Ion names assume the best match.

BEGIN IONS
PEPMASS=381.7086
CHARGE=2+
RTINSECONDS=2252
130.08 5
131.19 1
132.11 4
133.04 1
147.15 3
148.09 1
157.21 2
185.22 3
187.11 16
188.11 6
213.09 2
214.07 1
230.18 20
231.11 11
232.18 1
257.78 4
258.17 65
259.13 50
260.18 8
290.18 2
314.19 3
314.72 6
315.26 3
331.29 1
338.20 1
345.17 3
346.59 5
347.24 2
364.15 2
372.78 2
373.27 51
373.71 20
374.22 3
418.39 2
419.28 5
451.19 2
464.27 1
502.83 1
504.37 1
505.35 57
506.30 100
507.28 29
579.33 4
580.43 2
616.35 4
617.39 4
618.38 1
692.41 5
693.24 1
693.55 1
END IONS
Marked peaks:
m/z 147.15: y1 +K
m/z 418.39: y4 +SAI
m/z 505.35: y5 +S
m/z 258.17: b2 +AW
m/z 345.17: b3 +S
m/z 616.35: b6 +SAI
m/z 130.08: y1-NH3
m/z 314.19: y3-NH3
m/z 230.18: a2
Shortlist:
  AWSSAIK [99%]
PTMs: none
Monoisotopic mass: 761.4072 Da
Mass error: -5.9 ppm
Matched intensity: 30%
Bond coverage: 3 of 6
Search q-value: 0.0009
Measured neutral mass: 761.403 Da
Order taken from the database: A1-W2, S4-I6

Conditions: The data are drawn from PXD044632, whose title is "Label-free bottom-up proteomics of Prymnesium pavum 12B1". The sample was obtained from Prymnesium parvum. Conditions of this sample: strain: 12B1; material: lyophilized cell pellet; extract: tryptic peptides (urea/SDS lysate). Protein cleavage by trypsin. Instrument used: Orbitrap Fusion. Fragmentation used: CID. The fragment scans are low resolution (about ±0.5 m/z).